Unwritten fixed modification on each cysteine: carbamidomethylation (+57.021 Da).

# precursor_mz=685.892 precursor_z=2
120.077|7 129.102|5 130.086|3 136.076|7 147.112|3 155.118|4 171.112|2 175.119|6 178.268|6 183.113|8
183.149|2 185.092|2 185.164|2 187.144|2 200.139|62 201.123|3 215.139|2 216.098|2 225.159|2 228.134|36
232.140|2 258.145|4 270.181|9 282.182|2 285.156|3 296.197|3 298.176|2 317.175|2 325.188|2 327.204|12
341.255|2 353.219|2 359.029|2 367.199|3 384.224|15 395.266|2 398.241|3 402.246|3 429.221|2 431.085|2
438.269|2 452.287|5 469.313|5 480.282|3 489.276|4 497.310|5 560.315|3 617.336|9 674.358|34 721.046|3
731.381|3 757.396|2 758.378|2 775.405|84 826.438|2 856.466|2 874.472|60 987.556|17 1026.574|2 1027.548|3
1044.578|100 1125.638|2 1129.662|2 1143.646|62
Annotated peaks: y1 = 175.119, y2 = 232.140, y4 = 402.246, y5 = 489.276, y6 = 560.315, y7 = 617.336, y8 = 674.358, y9 = 775.405, y10 = 874.472, y11 = 987.556, y12 = 1044.578, y13 = 1143.646, b2 = 228.134, b3 = 327.204, b4 = 384.224, b5 = 497.310, y9-H2O = 757.396, y9-NH3 = 758.378, y10-H2O = 856.466, y12-NH3 = 1027.548, y13-H2O = 1125.638, b4-NH3 = 367.199, b5-NH3 = 480.282, a2 = 200.139, a5 = 469.313, internal GL = 171.112, internal VT-H2O = 183.113, internal VT = 201.123, internal TGG = 216.098, internal VTG = 258.145, internal IVG = 270.181
Possible sequences:
#1 NIVGLVTGGASGLGR | firm
PTMs: none; Monoisotopic mass: 1369.7678 Da; Intensity explained: 86%; Bond coverage: 12 of 14; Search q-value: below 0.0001; Measured neutral mass: 1369.769 Da; Stretches of unproven order: N1-I2, G12-L13

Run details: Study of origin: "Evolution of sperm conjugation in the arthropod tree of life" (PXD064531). Proteins were cut into peptides with trypsin. Measurements were performed with Orbitrap Fusion Lumos as the instrument.